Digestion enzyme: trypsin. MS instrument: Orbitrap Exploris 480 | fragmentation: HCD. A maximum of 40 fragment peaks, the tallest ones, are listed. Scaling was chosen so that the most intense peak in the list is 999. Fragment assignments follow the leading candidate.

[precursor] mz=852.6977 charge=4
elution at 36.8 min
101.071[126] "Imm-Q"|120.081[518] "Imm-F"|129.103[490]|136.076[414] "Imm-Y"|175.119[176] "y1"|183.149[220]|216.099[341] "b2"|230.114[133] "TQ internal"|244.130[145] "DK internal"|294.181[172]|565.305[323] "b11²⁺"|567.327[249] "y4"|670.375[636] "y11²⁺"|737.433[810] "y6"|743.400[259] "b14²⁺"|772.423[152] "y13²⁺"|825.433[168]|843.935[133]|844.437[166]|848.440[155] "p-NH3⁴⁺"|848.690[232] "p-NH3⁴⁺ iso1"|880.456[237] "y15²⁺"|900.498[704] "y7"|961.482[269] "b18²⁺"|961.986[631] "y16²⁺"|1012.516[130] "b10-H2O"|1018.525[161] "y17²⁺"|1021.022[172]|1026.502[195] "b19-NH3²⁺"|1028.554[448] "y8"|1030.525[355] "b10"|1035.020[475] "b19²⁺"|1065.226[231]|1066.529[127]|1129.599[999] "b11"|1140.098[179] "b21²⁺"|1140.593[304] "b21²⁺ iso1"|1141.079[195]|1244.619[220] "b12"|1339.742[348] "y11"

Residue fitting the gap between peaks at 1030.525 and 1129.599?
Gap: 99.074 | Match: valine (V) | Residue mass: 99.068

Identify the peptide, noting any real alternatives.
TNSGSIDKNIVDKIYSEGFPITQYGLYTKR - 0.99

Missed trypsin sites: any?
3, after K8, K13 and K29.

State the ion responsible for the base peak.
The ion observed at m/z 1129.599 is b11. It represents the first 11 residues (TNSGSIDKNIV), charge 1+.

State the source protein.
Radical SAM core domain-containing protein (MMP1495, Q6LX57, Methanococcus maripaludis), residues 10 to 39.